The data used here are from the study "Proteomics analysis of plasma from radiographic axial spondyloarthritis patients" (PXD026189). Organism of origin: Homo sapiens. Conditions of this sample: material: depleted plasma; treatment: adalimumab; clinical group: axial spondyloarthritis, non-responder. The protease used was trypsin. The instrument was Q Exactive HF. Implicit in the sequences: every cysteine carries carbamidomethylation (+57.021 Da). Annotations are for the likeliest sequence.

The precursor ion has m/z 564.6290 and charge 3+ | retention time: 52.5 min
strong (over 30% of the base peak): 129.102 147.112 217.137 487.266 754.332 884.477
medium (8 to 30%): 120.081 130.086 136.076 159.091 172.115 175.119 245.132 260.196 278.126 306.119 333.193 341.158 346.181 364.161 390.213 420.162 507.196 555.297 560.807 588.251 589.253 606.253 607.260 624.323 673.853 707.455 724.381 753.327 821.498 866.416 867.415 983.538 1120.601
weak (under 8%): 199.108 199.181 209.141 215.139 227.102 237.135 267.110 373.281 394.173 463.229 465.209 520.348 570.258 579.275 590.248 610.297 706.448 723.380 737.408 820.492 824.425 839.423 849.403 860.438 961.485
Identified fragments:
| m/z | ion |
|---|---|
| 120.081 | imm(F) |
| 129.102 | y1-H2O |
| 130.086 | y1-NH3 |
| 147.112 | y1 |
| 159.091 | imm(W) |
| 199.108 | internal TP |
| 209.141 | internal HV-CO |
| 215.139 | internal LT |
| 217.137 | a2 |
| 227.102 | internal PE |
| 237.135 | internal HV |
| 245.132 | b2 |
| 267.110 | internal EH |
| 333.193 | y2 |
| 341.158 | internal PGW |
| 346.181 | b3 |
| 364.161 | internal PEH |
| 390.213 | y3 |
| 463.229 | internal PEHV |
| 465.209 | internal TPEH |
| 487.266 | y4 |
| 560.807 | y9^2+ |
| 610.297 | internal PEHVF |
| 624.323 | y5 |
| 673.853 | y11^2+ |
| 723.380 | internal PEHVFI |
| 724.381 | y12^2+ |
| 737.408 | y6 |
| 884.477 | y7 |
| 983.538 | y8 |
| 1120.601 | y9 |
Candidate: MLTPEHVFIHPGWK - 99%
Formula: C81H118N20O18S
Monoisotopic mass: 1690.8654 Da
Error: -0.1 ppm
Share of listed intensity explained: 60%
Backbone bonds with an ion: 11 of 13
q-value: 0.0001
Measured neutral mass: 1690.865 Da
Order taken from the database: M1-L2, P4-E5